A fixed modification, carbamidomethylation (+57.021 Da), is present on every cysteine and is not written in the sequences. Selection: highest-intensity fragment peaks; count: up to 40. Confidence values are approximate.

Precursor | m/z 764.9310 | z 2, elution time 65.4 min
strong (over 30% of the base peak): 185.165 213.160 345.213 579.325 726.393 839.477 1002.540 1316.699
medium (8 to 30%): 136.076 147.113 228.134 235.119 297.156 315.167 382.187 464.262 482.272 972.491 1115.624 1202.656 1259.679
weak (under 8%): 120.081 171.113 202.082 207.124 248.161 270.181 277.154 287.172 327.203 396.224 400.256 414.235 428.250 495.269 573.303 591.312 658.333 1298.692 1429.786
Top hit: VLGGSLYLFPHPTK
Match confidence: 0.99
Mods: none; Formula: C74H113N17O18; Calculated monoisotopic mass: 1527.8449 Da; Matched intensity: 92%; Neutral mass: 1527.847 Da
Assigned peaks:
* 185.165 = a2
* 1316.699 = y12
* 579.325 = y5
* 345.213 = y3
* 1002.540 = y8
* 839.477 = y7
* 726.393 = y6
* 213.160 = b2
* 1115.624 = y9
* 482.272 = y4
* 235.119 = internal-PH
* 1202.656 = y10
* 1259.679 = y11
* 315.167 = internal-LGGS
* 136.076 = imm. Y
* 228.134 = internal-LGG
* 382.187 = internal-FPH
* 464.262 = y4-H2O
* 147.113 = y1
* 327.203 = b4
* 1429.786 = y13
* 396.224 = b5-H2O
* 207.124 = internal-PH-CO
* 1298.692 = y12-H2O
* 414.235 = b5
* 202.082 = internal-GGS
* 270.181 = b3
* 248.161 = y2
* 120.081 = imm. F
* 171.113 = internal-LG
* 277.154 = internal-LY
* 495.269 = internal-LFPH

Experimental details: Experimental condition: organism: Metallosphaera javensis; material: whole cells; treatment: none (host monoculture). The proteins had been digested by trypsin. Tandem mass spectra were obtained on Orbitrap Exploris 480 by means of HCD fragmentation.